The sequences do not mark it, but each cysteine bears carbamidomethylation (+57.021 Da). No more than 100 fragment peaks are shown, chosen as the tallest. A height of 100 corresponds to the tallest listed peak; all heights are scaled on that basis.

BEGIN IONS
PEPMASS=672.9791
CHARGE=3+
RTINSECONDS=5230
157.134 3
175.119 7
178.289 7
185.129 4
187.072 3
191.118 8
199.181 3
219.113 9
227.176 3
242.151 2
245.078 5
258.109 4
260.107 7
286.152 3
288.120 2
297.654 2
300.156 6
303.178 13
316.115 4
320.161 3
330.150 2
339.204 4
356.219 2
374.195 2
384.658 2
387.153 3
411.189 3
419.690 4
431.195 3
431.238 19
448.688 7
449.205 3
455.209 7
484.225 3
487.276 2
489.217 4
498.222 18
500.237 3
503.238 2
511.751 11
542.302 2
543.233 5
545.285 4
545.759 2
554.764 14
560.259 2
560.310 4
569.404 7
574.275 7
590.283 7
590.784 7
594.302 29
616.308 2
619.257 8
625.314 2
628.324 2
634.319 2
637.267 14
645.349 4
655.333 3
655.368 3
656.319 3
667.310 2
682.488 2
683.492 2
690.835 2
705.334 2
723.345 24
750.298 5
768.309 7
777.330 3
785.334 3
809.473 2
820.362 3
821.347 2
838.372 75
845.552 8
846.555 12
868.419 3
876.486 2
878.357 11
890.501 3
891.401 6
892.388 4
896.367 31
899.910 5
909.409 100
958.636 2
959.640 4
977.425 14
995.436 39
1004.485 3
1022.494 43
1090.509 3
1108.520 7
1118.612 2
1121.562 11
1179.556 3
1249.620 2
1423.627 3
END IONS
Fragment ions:
y7: 909.409
y6: 838.372
y8: 1022.494
b9: 995.436
b8: 896.367
y4: 594.302
y5: 723.345
y3: 431.238
b6: 637.267
b9-H2O: 977.425
y2: 303.178
y8^2: 511.751
y9: 1121.562
b8-H2O: 878.357
b2: 219.113
b6-H2O: 619.257
a2: 191.118
b7: 768.309
y1: 175.119
b10: 1108.520
y7^2: 455.209
int. MQ: 260.107
int. LAD: 300.156
y7-H2O: 891.401
int. DE: 245.078
b7-H2O: 750.298
y15^2: 899.910
y6^2: 419.690
int. LA: 185.129
y7-NH3: 892.388
int. ADE: 316.115
b3: 320.161
b4-H2O: 431.195
y6-H2O: 820.362
b13: 1423.627
int. LA-CO: 157.134
int. EG: 187.072
b10-H2O: 1090.509
b4: 449.205
b11: 1179.556
y2-NH3: 286.152
y8-H2O: 1004.485
y11^2: 690.835
y10-H2O^2: 616.308
y6-NH3: 821.347
y5-H2O: 705.334
y4^2: 297.654
y10^2: 625.314
precursor-NH3^3: 667.310
y10: 1249.620
y8-NH3^2: 503.238
int. TEG: 288.120
Peptide: FATEGMMQVLADEYQQR (confidence 0.99)
Modifications: none
Molecular formula: C86H133N23O29S2
Error: +3.7 ppm
Intensity explained: 75%
Protein's organism: Escherichia coli
Residues the ladder does not order: F1-A2, G5-M6

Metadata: Sample from Escherichia coli. Sample conditions: fraction: peptide SEC fraction 10. The protein sample was treated with trypsin for digestion. Instrument: Orbitrap Fusion Lumos; fragmentation: HCD.